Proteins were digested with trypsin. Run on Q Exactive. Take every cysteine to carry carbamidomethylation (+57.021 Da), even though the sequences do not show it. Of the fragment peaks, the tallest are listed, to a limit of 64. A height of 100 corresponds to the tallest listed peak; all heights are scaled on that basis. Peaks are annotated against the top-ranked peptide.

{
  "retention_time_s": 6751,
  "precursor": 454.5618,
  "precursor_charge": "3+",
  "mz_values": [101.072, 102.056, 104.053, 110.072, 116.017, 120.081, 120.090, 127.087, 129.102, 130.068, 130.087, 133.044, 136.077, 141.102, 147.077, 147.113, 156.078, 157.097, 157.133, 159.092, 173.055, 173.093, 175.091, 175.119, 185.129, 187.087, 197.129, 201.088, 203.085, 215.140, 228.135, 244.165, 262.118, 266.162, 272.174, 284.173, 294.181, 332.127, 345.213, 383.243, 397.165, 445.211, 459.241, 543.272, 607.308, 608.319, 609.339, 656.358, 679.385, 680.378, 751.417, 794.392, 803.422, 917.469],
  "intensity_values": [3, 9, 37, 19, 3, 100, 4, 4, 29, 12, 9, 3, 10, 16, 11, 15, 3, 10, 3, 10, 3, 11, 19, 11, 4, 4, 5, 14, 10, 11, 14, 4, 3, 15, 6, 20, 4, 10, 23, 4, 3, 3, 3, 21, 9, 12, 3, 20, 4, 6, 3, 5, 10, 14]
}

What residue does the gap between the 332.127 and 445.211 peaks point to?
The difference is 113.084, which corresponds to leucine or isoleucine (L/I), residue mass 113.084.

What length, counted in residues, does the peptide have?
A total of 11 residues.

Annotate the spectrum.
147.113 = y1 +K, 284.173 = y2 +H, 383.243 = y3 +V, 543.272 = y4 +C, 656.358 = y5 +L, 803.422 = y6 +F, 917.469 = y7 +N, 459.241 = y7++, 203.085 = b2 +MA, 332.127 = b3 +E, 445.211 = b4 +I, 129.102 = y1-H2O, 130.087 = y1-NH3, 266.162 = y2-H2O, 607.308 = y10-NH3++, 175.091 = a2, 173.093 = int. AE-CO, 201.088 = int. AE, 228.135 = int. IN, 262.118 = int. NF, 397.165 = int. CVH, 102.056 = E immonium, 104.053 = M immonium, 110.072 = H immonium, 120.081 = F immonium, 133.044 = C(cam) immonium

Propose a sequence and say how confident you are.
MAEINFLCVHK
How sure: 99%

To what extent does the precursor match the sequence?
We calculate m/z 454.5617, so the error is +0.3 ppm.